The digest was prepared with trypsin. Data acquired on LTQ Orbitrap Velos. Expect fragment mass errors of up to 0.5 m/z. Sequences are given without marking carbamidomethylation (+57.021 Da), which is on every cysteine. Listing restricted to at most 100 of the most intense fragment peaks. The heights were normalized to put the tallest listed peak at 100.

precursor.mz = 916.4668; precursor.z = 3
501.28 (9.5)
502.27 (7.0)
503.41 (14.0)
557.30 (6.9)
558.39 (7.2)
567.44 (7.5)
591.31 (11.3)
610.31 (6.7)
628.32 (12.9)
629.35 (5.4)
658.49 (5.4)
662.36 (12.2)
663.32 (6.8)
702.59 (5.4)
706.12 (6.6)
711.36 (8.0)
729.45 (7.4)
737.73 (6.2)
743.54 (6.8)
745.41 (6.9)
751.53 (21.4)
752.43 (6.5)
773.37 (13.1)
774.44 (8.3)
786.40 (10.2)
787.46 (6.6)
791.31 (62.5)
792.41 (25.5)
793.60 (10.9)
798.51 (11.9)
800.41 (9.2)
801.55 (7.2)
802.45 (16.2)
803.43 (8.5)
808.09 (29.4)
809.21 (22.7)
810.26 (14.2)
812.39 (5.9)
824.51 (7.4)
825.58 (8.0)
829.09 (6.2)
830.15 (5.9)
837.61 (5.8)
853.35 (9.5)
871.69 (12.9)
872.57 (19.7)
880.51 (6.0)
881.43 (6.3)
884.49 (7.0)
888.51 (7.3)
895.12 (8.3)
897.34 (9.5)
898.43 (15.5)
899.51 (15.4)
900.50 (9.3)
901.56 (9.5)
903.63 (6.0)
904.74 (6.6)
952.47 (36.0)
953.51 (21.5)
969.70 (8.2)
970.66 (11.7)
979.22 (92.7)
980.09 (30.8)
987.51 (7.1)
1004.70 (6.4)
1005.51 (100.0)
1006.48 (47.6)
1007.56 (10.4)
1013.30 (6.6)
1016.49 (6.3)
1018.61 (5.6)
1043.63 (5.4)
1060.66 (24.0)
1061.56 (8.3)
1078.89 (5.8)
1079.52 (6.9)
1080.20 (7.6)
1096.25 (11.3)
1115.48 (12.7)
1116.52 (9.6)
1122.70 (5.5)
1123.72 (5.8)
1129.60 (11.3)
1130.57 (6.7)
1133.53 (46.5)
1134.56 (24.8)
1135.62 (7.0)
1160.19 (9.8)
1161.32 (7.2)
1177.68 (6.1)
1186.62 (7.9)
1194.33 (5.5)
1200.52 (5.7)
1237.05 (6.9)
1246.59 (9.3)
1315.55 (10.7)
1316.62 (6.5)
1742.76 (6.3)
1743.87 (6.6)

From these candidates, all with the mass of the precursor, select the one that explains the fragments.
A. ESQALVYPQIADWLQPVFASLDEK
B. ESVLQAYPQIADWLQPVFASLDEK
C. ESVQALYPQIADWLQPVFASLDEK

It is B, ESVLQAYPQIADWLQPVFASLDEK.

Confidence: very strong, 99%
Matched peaks:
* 503.41 = y9^2
* 557.30 = b5
* 591.31 = y5
* 610.31 = b6-18
* 628.32 = b6
* 629.35 = b6 iso1
* 658.49 = b12^2
* 662.36 = y6
* 663.32 = y6 iso1
* 751.53 = b13^2
* 773.37 = b7-18
* 791.31 = b7
* 792.41 = b7 iso1
* 808.09 = b14^2
* 888.51 = b8
* 979.22 = y17^2
* 987.51 = y9-18
* 1005.51 = y9
* 1006.48 = y9 iso1
* 1016.49 = b9
* 1043.63 = b18^2
* 1060.66 = y18^2
* 1096.25 = y19^2
* 1115.48 = y10-18
* 1122.70 = b20^2
* 1129.60 = b10
* 1130.57 = b10 iso1
* 1133.53 = y10
* 1134.56 = y10 iso1
* 1160.19 = y20^2
* 1200.52 = b11
* 1246.59 = y11
* 1315.55 = b12
* 1316.62 = b12 iso1
* 1742.76 = b15
* 1743.87 = b15 iso1